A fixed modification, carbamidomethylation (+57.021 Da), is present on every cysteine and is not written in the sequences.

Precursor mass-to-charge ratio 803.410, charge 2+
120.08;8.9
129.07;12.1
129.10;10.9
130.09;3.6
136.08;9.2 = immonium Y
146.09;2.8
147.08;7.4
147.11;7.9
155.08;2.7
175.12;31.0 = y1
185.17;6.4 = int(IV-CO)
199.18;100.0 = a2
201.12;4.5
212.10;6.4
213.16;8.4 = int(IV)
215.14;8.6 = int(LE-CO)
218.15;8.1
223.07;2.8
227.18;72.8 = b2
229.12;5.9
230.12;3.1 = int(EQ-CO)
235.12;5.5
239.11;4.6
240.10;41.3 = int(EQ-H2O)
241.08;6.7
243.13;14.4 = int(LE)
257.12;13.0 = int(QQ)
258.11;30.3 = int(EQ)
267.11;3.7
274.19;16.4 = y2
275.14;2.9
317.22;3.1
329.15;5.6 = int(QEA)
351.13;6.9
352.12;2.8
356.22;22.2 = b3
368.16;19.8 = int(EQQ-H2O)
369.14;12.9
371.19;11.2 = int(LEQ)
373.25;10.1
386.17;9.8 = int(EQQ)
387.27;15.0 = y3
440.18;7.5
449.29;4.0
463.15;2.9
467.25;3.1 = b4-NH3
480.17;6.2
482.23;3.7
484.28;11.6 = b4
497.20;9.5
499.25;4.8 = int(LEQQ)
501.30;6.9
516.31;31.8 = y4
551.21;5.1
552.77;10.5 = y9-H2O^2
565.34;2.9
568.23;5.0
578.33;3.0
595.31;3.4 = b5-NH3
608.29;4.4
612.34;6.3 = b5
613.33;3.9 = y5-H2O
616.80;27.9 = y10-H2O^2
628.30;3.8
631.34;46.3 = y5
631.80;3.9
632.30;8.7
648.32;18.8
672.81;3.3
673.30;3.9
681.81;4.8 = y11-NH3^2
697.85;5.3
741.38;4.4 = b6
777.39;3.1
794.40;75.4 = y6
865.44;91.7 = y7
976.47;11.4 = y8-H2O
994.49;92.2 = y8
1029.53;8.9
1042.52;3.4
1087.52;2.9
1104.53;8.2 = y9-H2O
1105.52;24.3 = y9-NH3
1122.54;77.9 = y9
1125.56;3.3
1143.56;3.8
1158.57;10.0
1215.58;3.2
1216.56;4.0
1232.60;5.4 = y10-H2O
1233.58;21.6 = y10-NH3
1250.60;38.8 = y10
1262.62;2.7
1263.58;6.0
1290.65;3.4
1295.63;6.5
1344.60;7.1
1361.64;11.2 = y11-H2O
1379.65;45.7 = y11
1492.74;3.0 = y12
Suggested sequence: LLEQQEAYDEIVR
Match confidence: 99%
Mods: none
Calculated monoisotopic mass: 1604.8046 Da
Backbone bonds with an ion: 12 of 12
Protein match: Antitoxin ParD (GPY51_06935, A0A6L9JKE8)
Organism: Photorhabdus laumondii
Precursor neutral mass: 1604.805 Da

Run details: The origin of the sample is Photorhabdus laumondii. The peptides come from proteins digested with trypsin. Instrument of acquisition: Q Exactive.